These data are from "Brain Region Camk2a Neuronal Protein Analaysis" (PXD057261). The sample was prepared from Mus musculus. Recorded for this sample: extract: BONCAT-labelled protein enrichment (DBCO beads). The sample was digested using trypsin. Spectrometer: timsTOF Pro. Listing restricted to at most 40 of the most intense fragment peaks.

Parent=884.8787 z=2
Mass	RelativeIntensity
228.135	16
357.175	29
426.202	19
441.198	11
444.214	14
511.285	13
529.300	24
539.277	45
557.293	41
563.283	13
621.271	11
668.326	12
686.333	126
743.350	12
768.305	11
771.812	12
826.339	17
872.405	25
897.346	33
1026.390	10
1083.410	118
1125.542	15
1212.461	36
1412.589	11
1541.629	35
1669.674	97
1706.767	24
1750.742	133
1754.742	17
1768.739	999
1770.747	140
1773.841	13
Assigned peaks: 228.135 [b2], 357.175 [b3], 426.202 [b4-H2O], 444.214 [b4], 529.300 [a5], 539.277 [b5-H2O], 557.293 [b5], 621.271 [y5], 668.326 [b6-H2O], 686.333 [b6], 743.350 [b7], 768.305 [y6], 826.339 [y14-H2O++], 872.405 [b8], 897.346 [y7], 1026.390 [y8], 1083.410 [y9], 1212.461 [y10], 1412.589 [y12], 1541.629 [y13], 1669.674 [y14], 1768.739 [p]
Call: VQESLEGEEM[+15.9949]DEETK [0.99]
Modifications: oxidation on M10; Bonds covered: 10 of 14; Measured neutral mass: 1767.743 Da